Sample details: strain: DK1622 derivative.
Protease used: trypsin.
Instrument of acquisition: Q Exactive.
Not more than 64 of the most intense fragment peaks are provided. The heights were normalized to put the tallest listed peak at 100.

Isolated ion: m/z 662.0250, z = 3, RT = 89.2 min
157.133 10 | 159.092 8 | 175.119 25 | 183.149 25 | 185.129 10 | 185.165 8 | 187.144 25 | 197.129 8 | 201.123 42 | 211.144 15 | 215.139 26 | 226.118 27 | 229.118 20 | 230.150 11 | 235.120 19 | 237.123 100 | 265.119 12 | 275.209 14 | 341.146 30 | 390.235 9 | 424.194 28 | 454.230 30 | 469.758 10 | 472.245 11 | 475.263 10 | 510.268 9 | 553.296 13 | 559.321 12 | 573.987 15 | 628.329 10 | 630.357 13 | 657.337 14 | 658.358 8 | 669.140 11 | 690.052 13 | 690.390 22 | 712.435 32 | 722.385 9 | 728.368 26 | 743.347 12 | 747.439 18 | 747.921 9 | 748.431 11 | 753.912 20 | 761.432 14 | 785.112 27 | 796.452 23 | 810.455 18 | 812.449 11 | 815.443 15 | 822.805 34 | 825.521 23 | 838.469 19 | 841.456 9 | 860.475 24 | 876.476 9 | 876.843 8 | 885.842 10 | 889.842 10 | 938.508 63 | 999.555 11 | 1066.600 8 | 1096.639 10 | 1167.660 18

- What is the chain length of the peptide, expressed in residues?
  17 amino acid residues.

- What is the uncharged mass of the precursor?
  It comes to 1983.053 Da, via (m/z − 1.00728) × 3.

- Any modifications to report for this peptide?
  No reportable modification.

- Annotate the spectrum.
  * 175.12 = y1 +R
* 510.27 = y4 +FTS
* 657.34 = y5 +F
* 728.37 = y6 +A
* 841.46 = y7 +I
* 938.51 = y8 +P
* 469.76 = y8²⁺
* 1066.60 = y9 +K
* 1167.66 = y10 +T
* 747.92 = y13²⁺ +DLV
* 860.48 = y15²⁺ +PQ
* 573.99 = y15³⁺
* 265.12 = b2 +TY
* 237.12 = a2
* 341.15 = internal PQD
* 454.23 = internal PQDL
* 553.30 = internal PQDLV

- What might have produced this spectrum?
  TYPQDLVTKPIAFFTSR - 0.99
Probably mixed in: DLADQSNMLAINAAIEAAR [z=3] - b2 229.12, y5 559.32, y6 630.36, y8 815.44, y10 999.56